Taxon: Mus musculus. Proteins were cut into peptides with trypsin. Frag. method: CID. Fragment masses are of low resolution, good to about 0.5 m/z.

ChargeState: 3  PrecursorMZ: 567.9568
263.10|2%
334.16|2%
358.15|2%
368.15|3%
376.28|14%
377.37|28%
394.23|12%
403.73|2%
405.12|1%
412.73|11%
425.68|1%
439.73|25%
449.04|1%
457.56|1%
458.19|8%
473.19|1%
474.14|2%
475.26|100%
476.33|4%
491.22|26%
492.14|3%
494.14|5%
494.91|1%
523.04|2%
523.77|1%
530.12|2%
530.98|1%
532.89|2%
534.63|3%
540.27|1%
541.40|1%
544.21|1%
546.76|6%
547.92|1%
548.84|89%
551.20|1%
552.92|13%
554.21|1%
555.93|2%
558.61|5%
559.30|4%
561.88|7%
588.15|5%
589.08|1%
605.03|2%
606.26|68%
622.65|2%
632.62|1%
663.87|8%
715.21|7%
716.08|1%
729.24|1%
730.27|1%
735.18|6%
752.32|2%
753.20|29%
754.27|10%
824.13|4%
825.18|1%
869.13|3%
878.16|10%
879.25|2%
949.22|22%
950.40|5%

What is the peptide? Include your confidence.
[+229.1629]-EVPC[+57.0215]YAFDDK[+229.1629] - 99%

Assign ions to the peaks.
376.28 = y1, 491.22 = y2, 753.20 = y4, 377.37 = y4++, 824.13 = y5, 412.73 = y5++, 494.14 = y6++, 458.19 = b2, 715.21 = b4, 878.16 = b5, 439.73 = b5++, 949.22 = b6, 475.26 = b6++, 548.84 = b7++, 588.15 = y3-H2O, 735.18 = y4-H2O, 606.26 = y3 or b8++, 561.88 = precursor-H2O+++, 492.14 = y2 isotope, 589.08 = y3-H2O isotope, 716.08 = b4 isotope, 754.27 = y4 isotope, 825.18 = y5 isotope, 879.25 = b5 isotope, 950.40 = b6 isotope